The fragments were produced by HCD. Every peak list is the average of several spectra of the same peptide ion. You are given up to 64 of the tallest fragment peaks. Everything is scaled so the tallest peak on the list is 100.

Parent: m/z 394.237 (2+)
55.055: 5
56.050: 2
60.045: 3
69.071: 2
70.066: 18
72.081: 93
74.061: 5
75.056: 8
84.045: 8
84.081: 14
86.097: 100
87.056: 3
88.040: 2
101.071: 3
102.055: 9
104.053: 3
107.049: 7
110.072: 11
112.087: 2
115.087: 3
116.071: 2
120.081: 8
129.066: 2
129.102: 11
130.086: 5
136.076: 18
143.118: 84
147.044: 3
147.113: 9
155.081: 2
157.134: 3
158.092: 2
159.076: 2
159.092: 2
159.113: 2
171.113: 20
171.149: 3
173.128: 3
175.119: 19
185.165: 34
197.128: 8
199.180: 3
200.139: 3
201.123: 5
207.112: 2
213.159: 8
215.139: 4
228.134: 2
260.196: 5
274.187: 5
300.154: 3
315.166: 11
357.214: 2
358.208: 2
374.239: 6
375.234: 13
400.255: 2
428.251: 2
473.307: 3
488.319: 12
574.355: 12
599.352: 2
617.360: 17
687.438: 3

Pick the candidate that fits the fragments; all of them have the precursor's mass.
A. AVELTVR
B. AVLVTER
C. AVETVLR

A
b and y ions that find a matching peak: 7 for A, 3 for B and 5 for C.

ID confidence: 99%
Assigned peaks:
V immonium 72.081
T immonium 74.061
E-H2O immonium 84.045
L/I immonium 86.097
E immonium 102.055
R-NH3 immonium 112.087
a2+ 143.118
y1-NH3+ 158.092
b2+ 171.113
int(TV-CO) 173.128
y1+ 175.119
int(LT-H2O) 197.128
int(TV) 201.123
int(LT) 215.139
y2+ 274.187
b3+ 300.154
y3-NH3+ 358.208
y3+ 375.234
y4+ 488.319
y5-H2O+ 599.352
y5+ 617.360